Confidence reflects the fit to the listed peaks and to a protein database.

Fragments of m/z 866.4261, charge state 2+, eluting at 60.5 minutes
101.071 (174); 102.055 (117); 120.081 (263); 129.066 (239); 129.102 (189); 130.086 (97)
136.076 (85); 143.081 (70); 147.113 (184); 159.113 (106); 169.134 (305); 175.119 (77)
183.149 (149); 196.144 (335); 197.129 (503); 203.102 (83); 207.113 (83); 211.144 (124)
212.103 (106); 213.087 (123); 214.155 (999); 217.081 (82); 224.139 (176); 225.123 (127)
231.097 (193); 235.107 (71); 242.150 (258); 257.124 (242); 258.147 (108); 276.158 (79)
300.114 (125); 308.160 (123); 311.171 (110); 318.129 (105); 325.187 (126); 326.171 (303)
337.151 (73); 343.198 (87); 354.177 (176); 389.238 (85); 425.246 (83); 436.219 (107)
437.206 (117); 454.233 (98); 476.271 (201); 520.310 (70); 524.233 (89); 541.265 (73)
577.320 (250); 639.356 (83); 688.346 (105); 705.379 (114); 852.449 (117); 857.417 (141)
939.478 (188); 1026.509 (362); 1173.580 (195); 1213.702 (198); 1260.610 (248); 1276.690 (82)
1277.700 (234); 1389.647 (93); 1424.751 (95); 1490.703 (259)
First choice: QITESFSSFQTSLEK, high, 99%
Monoisotopic mass: 1730.8363 Da; Mass error: +0.8 ppm; Explained intensity: 61%; Cleavages seen: 13 of 14; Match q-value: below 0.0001; Protein's organism: Drosophila melanogaster
Annotated peaks: a2 (214.16), y9 (1026.51), b3-17 (326.17), immonium F (120.08), y13 (1490.70), b2 (242.15), y5 (577.32), y11 (1260.61), y4 (476.27), y10 (1173.58), internal TE (231.10), y1-18 (129.10), y8 (939.48), y1 (147.11), b2-18 (224.14), a1 (101.07), prec-18^2 (857.42), b2-17 (225.12), b3-18 (325.19), internal TE-18 (213.09), immonium E (102.06), y7 (852.45), y6 (705.38), y2-18 (258.15), internal TES (318.13), y6-17 (688.35), b4-18 (454.23), y1-17 (130.09), y12 (1389.65), b3 (343.20), y3 (389.24), internal TE-28 (203.10), internal SF-28 (207.11), internal ES (217.08), y2 (276.16), b5-18 (541.27), internal SF (235.11)

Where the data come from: Sample organism: Drosophila melanogaster. Digestion was done with trypsin. How were the spectra acquired? On Q Exactive, using HCD.